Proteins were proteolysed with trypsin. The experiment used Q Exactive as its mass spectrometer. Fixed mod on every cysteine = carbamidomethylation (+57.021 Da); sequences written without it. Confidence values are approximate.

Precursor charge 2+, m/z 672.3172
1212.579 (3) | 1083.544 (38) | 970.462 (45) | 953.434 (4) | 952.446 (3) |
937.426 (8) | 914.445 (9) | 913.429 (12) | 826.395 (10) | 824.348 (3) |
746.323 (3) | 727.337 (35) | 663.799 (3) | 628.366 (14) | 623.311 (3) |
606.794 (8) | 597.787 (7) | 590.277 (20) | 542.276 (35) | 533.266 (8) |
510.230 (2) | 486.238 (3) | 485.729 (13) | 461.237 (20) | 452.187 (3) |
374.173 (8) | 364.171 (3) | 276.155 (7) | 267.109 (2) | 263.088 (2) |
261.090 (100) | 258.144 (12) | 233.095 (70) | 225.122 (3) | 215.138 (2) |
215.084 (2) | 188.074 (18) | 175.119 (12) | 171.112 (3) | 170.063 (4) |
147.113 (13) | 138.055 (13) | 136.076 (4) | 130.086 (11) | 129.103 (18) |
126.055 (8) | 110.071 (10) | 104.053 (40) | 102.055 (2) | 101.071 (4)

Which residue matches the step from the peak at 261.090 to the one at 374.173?
A gap of 113.083 fits leucine or isoleucine (L/I), residue mass 113.084.

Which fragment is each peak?
y1+ +K = 147.11, y2+ +E = 276.16, y4+ +GQ = 461.24, y5+ +E = 590.28, y6+ +H = 727.34, y6++ = 364.17, y7+ +V = 826.40, y8+ +S = 913.43, y9+ +G = 970.46, y9++ = 485.73, y10+ +L = 1083.54, y10++ = 542.28, y11+ +E = 1212.58, y11++ = 606.79, b2+ +ME = 261.09, b3+ +L = 374.17, y1-H2O+ = 129.10, y1-NH3+ = 130.09, y2-H2O+ = 258.14, y9-H2O+ = 952.45, y9-NH3+ = 953.43, y10-H2O++ = 533.27, y11-H2O++ = 597.79, a2+ = 233.10, prec-NH3++ = 663.80, internal LG = 171.11, internal HE = 267.11, internal HEGQ = 452.19, Q immonium = 101.07, E immonium = 102.06, M immonium = 104.05, H immonium = 110.07

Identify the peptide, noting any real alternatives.
* MELGSVHEGQEK - 0.99

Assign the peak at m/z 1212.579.
Ion: y11+. m/z: 1212.579. Corresponds to the last 11 residues (ELGSVHEGQEK), charge 1+.

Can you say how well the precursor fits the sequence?
m/z (calc) = 672.3166; error = +0.8 ppm.

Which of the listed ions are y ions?
y1, y2, y4, y5, y6, y7, y8, y9, y10 and y11.

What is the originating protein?
Uncharacterized protein (MXAN_1359, Q1DCK7), residues 135 to 146.